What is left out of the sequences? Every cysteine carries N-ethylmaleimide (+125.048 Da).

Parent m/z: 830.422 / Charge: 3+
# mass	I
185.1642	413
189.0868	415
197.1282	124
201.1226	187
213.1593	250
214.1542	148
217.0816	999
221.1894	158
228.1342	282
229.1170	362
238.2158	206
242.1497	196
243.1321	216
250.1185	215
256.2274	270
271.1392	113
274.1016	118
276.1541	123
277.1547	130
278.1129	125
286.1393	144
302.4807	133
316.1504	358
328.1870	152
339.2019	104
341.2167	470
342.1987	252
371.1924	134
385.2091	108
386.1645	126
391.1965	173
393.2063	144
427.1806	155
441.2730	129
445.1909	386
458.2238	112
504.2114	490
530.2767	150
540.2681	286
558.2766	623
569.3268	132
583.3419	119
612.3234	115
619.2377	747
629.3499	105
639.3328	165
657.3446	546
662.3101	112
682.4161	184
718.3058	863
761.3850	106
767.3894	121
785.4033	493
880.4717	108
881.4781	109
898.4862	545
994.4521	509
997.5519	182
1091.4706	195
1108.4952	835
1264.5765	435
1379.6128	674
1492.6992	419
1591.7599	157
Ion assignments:
- 185.1642: LV-CO internal
- 189.0868: a2
- 201.1226: EV-CO internal
- 213.1593: LV internal
- 214.1542: QI-CO internal
- 217.0816: b2
- 228.1342: VQ internal
- 229.1170: EV internal
- 242.1497: QI internal
- 243.1321: EL internal
- 250.1185: NY-CO internal
- 271.1392: GVN internal
- 276.1541: y2
- 277.1547: YL internal
- 278.1129: NY internal
- 286.1393: IDG internal
- 316.1504: b3
- 328.1870: VID internal
- 341.2167: LVQ internal
- 342.1987: VEL internal
- 385.2091: VIDG internal
- 386.1645: DGVN internal
- 391.1965: NYL internal
- 427.1806: b4-H2O
- 441.2730: VELV internal
- 445.1909: b4
- 504.2114: y3
- 530.2767: a5
- 540.2681: b5-H2O
- 558.2766: b5
- 619.2377: y4
- 629.3499: a6
- 639.3328: b6-H2O
- 657.3446: b6
- 718.3058: y5
- 767.3894: b7-H2O
- 785.4033: b7
- 880.4717: b8-H2O
- 881.4781: b8-H2O+i
- 898.4862: b8
- 994.4521: y7
- 997.5519: b9
- 1091.4706: y8-NH3
- 1108.4952: y8
- 1264.5765: y10
- 1379.6128: y11
- 1492.6992: y12
- 1591.7599: y13
Sequence: SEVELVQIVIDGVNYLVDCEK
Certainty: very high, 99%
Chemical formula: C110H177N25O38S
Theoretical neutral mass: 2488.2407 Da
Intensity explained: 87%
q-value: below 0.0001
Organism: Rattus norvegicus
Observed mass: 2488.244 Da

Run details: Species sampled: Rattus norvegicus. Study of how hyperglycemia affects heart sensitivity to ischemia-reperfusion. Isolated rat hearts were perfused ex vivo with normoglycemic or hyperglycemic Krebs-Henseleit buffer and submitted to ischemia-reperfusion, and cardiac mitochondria were analysed by label-free shotgun proteomics. Recorded for this sample: material: cardiac mitochondria; treatment: ex vivo ischemia-reperfusion; medium: hyperglycemic Krebs-Henseleit buffer. For digestion, trypsin was used. The mass spectrometer used for acquisition was Q Exactive HF.